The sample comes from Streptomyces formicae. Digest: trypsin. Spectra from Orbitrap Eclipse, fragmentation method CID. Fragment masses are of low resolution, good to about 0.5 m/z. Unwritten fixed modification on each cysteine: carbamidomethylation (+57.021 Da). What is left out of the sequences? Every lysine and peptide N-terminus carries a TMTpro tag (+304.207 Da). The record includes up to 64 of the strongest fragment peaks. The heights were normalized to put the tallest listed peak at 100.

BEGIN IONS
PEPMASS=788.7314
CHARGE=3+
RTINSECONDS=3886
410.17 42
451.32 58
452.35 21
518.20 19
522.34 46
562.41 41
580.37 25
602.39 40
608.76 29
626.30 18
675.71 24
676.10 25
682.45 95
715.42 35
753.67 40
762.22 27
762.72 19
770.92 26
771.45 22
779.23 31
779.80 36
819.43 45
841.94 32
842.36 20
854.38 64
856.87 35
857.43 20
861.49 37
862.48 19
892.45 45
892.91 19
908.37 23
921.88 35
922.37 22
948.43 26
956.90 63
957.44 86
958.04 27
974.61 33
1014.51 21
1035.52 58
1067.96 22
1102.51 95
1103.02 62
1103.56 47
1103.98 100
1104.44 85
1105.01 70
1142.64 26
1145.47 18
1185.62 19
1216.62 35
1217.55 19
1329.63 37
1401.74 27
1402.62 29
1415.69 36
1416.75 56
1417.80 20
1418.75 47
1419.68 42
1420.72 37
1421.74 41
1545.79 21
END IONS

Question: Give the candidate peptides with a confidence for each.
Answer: FGESEYQAISEHCAK - 99%

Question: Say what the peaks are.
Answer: 451.32 (y1+), 522.34 (y2+), 682.45 (y3+), 819.43 (y4+), 1035.52 (y6+), 518.20 (y6++), 956.90 (y14++), 854.38 (b5+), 1145.47 (b7+), 1216.62 (b8+), 608.76 (b8++), 1329.63 (b9+), 1416.75 (b10+), 1545.79 (b11+), 841.94 (b12++), 921.88 (b13++), 948.43 (y5+ or b14-H2O++), 1217.55 (b8+ iso1), 1417.80 (b10+ iso1)

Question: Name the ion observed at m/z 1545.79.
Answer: The peak at m/z 1545.79 is b11+: the first 11 residues (FGESEYQAISE), charge 1+.

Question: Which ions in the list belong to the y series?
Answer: y1, y2, y3, y4, y6 and y14.

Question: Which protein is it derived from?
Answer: N-acetylneuraminate synthase (KY5_4998, A0A291QES1), residues 97 to 111.

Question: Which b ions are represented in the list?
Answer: b5, b7, b8, b9, b10, b11, b12 and b13.